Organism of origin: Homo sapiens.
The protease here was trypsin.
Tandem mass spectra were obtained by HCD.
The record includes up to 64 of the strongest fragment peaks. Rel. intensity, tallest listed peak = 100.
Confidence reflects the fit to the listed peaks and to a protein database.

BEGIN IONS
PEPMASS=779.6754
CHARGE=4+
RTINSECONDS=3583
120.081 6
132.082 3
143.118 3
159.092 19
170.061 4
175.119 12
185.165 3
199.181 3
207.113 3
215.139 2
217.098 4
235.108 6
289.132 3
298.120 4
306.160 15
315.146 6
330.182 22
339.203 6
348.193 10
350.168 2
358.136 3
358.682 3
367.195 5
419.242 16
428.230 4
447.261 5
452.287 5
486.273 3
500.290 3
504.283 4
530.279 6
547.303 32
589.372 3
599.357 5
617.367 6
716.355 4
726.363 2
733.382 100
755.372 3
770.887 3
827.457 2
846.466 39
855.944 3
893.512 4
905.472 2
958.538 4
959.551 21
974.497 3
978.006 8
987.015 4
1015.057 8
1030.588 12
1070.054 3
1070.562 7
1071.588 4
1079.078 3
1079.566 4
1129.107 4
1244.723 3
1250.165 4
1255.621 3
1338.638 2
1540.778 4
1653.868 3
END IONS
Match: FSLVGIGGQDLNEGNRTLTLALIWQLMR 99%
Mods: none
Chemical formula: C139H227N39O40S
Intensity explained: 84%
Cleavages seen: 19 of 27
From protein: Plastin-2 (LCP1, P13796)
Residues: 473-500
Protein's organism: Homo sapiens
Neutral mass: 3114.672 Da
Assigned peaks: 120.081 = immonium F, 159.092 = immonium W, 175.119 = y1, 207.113 = a2, 215.139 = internal TL, 217.098 = b2-H2O, 235.108 = b2, 289.132 = y2-NH3, 306.160 = y2, 315.146 = internal WQ, 330.182 = b3-H2O, 348.193 = b3, 358.136 = internal GGQD, 358.682 = y5-NH3++, 367.195 = y5++, 419.242 = y3, 428.230 = internal IWQ, 447.261 = b4, 486.273 = b5-H2O, 504.283 = b5, 530.279 = y4-NH3, 547.303 = y4, 589.372 = a6, 599.357 = b6-H2O, 617.367 = b6, 716.355 = y5-NH3, 733.382 = y5, 846.466 = y6, 893.512 = y15++, 959.551 = y7, 974.497 = b10, 978.006 = b19-H2O++, 987.015 = b19++, 1015.057 = y17++, 1030.588 = y8, 1070.562 = b11-NH3, 1079.078 = b21++, 1129.107 = y19++, 1244.723 = y10, 1250.165 = y22++